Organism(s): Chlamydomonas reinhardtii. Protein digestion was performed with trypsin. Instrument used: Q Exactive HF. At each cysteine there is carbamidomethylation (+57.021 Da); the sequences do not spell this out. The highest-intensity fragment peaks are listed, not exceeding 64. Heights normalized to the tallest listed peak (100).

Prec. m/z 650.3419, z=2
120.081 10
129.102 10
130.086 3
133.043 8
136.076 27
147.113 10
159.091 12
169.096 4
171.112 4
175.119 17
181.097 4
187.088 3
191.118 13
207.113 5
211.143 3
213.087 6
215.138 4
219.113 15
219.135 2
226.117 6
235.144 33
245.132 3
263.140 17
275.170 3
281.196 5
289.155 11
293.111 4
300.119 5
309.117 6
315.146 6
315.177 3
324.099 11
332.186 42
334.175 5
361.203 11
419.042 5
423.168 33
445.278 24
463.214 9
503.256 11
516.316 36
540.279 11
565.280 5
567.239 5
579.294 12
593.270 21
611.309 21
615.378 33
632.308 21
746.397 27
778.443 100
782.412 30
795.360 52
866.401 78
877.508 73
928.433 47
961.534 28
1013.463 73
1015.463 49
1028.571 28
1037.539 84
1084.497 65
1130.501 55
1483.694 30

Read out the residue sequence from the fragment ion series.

In neutral form, the 2+ precursor at m/z 650.3419 has a mass of 1298.669 Da.

y ladder as read from the C-terminus, with water plus a proton (19.018) as the base:
y1 147.113: +128.095 = K
y2 275.170: +128.057 = Q
y4 445.278: +170.108 = a mass that would fit A + V, or G + L/I
y5 516.316: +71.038 = A
y6 615.378: +99.062 = V
y7 778.443: +163.065 = Y
y8 877.508: +99.065 = V
y9 1037.539: +160.031 = C(+57.02)
Whole peptide (MH+) minus the last y ion: 262.14 = a mass that would fit V + Y

The b ions, taken from the N-terminus, build up from a proton (1.007):
b2 263.140: +262.133 = a mass that would fit V + Y
b3 423.168: +160.028 = C(+57.02)

So far the sequence reads (262.133 Da)CVYVA(170.108 Da)QK, with masses in place of the unread parts.

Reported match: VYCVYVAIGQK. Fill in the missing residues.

VY accounts for the 262.133 gap (calc. 262.132).
IG accounts for the 170.108 gap (calc. 170.106).
Whole peptide: calculated 1298.669 Da, measured 1298.669.

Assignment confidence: confident, 99%
What each peak is: 129.102 y1-H2O; 130.086 y1-NH3; 133.043 C(cam) immonium; 136.076 Y immonium; 147.113 y1; 235.144 a2; 245.132 b2-H2O; 263.140 b2; 275.170 y2; 334.175 int YVA; 423.168 b3; 445.278 y4; 516.316 y5; 615.378 y6; 778.443 y7; 877.508 y8; 1037.539 y9